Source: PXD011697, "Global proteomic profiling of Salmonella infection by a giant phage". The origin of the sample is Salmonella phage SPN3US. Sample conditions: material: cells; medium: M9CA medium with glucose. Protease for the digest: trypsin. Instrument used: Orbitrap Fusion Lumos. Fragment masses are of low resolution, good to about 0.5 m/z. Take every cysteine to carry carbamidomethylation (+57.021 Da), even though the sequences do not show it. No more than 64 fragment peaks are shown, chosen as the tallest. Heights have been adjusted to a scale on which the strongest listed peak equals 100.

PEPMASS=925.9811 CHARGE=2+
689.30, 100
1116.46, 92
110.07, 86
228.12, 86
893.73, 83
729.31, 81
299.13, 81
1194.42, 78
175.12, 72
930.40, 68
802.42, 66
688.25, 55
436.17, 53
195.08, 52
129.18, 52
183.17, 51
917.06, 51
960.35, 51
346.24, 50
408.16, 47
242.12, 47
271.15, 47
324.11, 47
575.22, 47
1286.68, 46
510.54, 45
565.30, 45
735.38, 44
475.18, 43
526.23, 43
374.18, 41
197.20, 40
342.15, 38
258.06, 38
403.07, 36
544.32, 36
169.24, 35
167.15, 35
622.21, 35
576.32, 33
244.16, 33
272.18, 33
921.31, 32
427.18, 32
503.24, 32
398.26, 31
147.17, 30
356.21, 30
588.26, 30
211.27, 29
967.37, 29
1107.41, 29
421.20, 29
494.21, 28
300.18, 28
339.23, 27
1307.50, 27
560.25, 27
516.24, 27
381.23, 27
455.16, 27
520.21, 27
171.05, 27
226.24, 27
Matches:
- LQGHEGLWQITIENGR, 99%
Modified residues: none; Elemental formula: C81H127N25O25; Explained intensity: 38%; Cleavages seen: 13 of 15; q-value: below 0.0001; Precursor neutral mass: 1849.948 Da; Order taken from the database: L1-Q2, N14-G15
Fragment ions: {"y1": 175.12, "y3": 346.24, "y4": 475.18, "y5": 588.26, "y6": 689.30, "y7": 802.42, "y8": 930.40, "y9": 1116.46, "y11": 1286.68, "b2": 242.12, "b3": 299.13, "b4": 436.17, "b5": 565.30, "b6": 622.21, "b7": 735.38, "b9-H2O++": 516.24, "a3": 271.15, "precursor-H2O++": 917.06, "Imm-H": 110.07}